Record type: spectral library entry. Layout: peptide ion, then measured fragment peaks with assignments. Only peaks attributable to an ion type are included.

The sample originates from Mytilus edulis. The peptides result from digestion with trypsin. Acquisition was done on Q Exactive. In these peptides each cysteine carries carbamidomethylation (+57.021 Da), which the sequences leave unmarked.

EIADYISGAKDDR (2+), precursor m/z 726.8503
101.071 9 int GA-CO
102.055 23 a1
129.065 16 int GA
136.075 86 imm(Y)
159.075 7 int AD-CO
173.128 7 int IS-CO
175.118 49 y1
187.070 11 int AD
201.122 22 int IS
215.138 81 a2
216.098 7 int SGA
243.132 10 b2
244.127 21 int KD
290.145 56 y2
411.184 25 b4-H2O
429.198 9 b4
661.324 23 y6
731.333 8 y7-NH3
748.353 100 y7
861.437 63 y8
1024.507 46 y9
1139.522 25 y10
1210.565 39 y11
Reliability: confident, 99%

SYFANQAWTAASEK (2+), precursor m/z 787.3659
120.080 59 imm(F)
129.102 30 y1-H2O
130.086 9 y1-NH3
136.075 26 imm(Y)
147.112 17 y1
159.091 9 imm(W)
191.117 8 int FA-CO
219.112 8 int FA
223.107 100 a2
230.113 4 int AAS
243.108 12 int NQ
251.102 58 b2
258.144 13 y2-H2O
276.154 7 y2
283.142 8 int YF-CO
311.139 5 int YF
314.145 13 int ANQ
333.154 4 int FAN
363.185 29 y3
385.180 4 int ANQA
398.170 26 b3
434.220 23 y4
487.237 4 y9-H2O(2+)
505.259 24 y5
606.307 41 y6
711.304 4 b6
792.385 53 y7
863.419 50 y8
974.460 14 y9-NH3
991.477 14 y9
1105.530 23 y10
1159.535 12 y11-NH3
1176.562 25 y11
1323.610 15 y12
Reliability: confident, 99%

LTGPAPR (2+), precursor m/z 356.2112
70.066 24 imm(P)
74.060 10 imm(T)
86.097 100 imm(L/I)
112.087 2 imm(R-NH3)
127.087 4 int GP-CO
155.081 3 int GP
158.092 3 y1-NH3
175.119 14 y1
187.144 16 a2
197.128 4 b2-H2O
215.139 7 b2
220.634 11 y4(2+)
226.118 2 int GPA
255.144 10 y2-NH3
272.171 8 y2
343.206 6 y3
440.261 10 y4
480.255 3 y5-NH3
497.282 36 y5
598.330 15 y6
Reliability: confident, 99%

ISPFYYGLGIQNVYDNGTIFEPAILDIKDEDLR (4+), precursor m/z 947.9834
261.158 6 int IF
277.117 5 int FE
282.181 8 int PAI
288.202 51 y2
332.159 6 int SPF
342.176 5 int QNV
408.191 16 int PFY
495.225 5 int SPFY
510.292 7 int PAILD
532.273 13 y4
571.254 7 int PFYY
608.308 6 b5
628.277 6 int PFYYG
647.297 12 y5
699.383 32 y12(2+)
741.361 10 int PFYYGL
754.899 5 y13-H2O(2+)
771.371 9 b6
775.399 16 y6
800.400 5 a7
828.394 9 b7
837.438 14 y14(2+)
888.476 31 y7
893.975 7 y15(2+)
941.470 7 b8
998.495 8 b9
1003.503 24 y8
1087.547 5 y19(2+)
1111.573 8 b10
1116.587 33 y9
1160.574 6 y20-NH3(2+)
1169.084 8 y20(2+)
1229.677 12 y10
1300.699 10 y11
1397.759 100 y12
1452.742 5 b13
1526.806 19 y13
1673.872 29 y14
1786.960 6 y15
Reliability: confident, 99%

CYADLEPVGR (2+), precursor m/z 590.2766
84.045 16 imm(E-H2O)
86.097 55 imm(L/I)
102.055 11 imm(E)
133.043 20 a1
136.075 80 imm(Y)
158.092 6 y1-NH3
169.133 9 int PV-CO
175.119 25 y1
197.128 10 int PV
215.113 4 y2-NH3
232.140 7 y2
296.106 100 a2
324.101 18 b2
395.137 11 b3
411.234 11 y4-NH3
428.261 59 y4
510.164 7 b4
539.292 6 y5-H2O
557.305 19 y5
670.390 46 y6
785.413 34 y7
856.450 70 y8
1019.505 7 y9
Reliability: confident, 99%